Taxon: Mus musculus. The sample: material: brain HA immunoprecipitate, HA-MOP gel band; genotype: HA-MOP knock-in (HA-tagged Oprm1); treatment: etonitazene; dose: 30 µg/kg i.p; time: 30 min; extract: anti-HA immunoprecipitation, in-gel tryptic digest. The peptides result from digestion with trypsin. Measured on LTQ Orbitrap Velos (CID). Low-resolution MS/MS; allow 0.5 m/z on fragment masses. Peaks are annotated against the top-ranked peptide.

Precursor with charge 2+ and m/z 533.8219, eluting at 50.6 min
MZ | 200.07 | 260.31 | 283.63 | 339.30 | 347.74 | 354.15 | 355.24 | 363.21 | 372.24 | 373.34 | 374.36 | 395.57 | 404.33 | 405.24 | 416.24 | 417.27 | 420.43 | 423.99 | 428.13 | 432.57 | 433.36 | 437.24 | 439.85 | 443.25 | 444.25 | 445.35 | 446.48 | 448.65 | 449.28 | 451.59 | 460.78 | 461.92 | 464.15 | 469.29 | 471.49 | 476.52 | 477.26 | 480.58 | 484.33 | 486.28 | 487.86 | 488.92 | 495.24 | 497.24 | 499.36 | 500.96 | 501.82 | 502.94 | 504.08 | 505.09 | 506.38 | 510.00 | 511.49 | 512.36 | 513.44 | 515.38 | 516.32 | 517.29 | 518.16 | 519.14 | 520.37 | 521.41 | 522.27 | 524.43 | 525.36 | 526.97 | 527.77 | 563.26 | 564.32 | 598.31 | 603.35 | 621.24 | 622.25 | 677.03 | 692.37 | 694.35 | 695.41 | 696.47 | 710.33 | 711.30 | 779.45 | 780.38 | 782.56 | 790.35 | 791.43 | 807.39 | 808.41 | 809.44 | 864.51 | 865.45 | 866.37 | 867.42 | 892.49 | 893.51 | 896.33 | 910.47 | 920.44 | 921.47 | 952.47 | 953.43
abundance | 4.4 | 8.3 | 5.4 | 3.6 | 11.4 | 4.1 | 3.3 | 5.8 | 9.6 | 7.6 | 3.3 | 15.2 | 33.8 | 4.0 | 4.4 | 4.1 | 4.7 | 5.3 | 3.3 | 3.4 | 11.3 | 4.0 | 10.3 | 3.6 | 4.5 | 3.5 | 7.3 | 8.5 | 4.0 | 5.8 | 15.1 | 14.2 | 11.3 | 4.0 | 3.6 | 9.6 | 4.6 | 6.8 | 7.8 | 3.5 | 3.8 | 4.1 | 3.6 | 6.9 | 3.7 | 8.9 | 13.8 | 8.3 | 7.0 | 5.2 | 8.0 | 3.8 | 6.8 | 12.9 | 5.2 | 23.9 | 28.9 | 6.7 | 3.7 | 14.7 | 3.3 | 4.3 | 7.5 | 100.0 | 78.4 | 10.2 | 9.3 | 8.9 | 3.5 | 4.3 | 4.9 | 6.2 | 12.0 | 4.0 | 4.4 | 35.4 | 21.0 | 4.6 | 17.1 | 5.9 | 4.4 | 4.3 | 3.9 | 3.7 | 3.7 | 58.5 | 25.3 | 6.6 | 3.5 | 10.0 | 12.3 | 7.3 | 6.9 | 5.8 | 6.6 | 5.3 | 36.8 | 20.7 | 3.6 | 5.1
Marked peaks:
524.43	p-H2O 2+
807.39	b7
920.44	b8
694.35	b6
404.33	b7 2+
808.41	b7 M+1
695.41	y6
921.47	b8 M+1
460.78	b8 2+
372.24	b3
260.31	y2
910.47	y8
696.47	y6 M+1
598.31	y5
354.15	b3-H2O
469.29	b4
790.35	b7-NH3
Leading candidate: RQSPPQLIK, 99%
PTMs: none
Calculated monoisotopic mass: 1065.6295 Da
Share of listed intensity explained: 37%
Species: Mus musculus
Measured neutral mass: 1065.629 Da